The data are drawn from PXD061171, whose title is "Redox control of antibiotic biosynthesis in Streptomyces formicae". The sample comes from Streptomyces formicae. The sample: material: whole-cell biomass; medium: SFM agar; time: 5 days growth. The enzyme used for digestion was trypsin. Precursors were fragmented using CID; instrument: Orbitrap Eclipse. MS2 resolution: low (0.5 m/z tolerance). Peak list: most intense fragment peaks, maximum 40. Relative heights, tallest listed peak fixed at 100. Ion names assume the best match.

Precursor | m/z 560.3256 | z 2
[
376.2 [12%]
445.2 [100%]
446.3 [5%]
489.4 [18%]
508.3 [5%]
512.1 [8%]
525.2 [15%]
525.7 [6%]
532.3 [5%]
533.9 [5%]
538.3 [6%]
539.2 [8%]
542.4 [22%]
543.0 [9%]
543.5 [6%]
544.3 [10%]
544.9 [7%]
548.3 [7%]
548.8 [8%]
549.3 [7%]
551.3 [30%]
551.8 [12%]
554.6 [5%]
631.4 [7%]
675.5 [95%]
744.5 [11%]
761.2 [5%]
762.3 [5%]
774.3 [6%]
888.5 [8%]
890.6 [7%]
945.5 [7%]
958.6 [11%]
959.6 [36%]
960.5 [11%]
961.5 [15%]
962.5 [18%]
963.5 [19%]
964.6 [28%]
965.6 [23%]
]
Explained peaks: 445.2 y4, 631.4 y6, 744.5 y7, 376.2 b1, 489.4 b2, 675.5 b4, 774.3 b5, 888.5 b6, 945.5 b7, 542.4 b3-H2O, 532.3 a3, 551.3 p-H2O^2, 446.3 y4 iso1
Candidate sequences:
1. (+304.21)-ALADVNGR (98%)
Formula: C41[13C]7H83N13[15N]2O15
Explained intensity: 52%
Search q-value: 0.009
From protein: Uncharacterized protein (KY5_0846, A0A291Q316)
Residues: 64-71
Species: Streptomyces formicae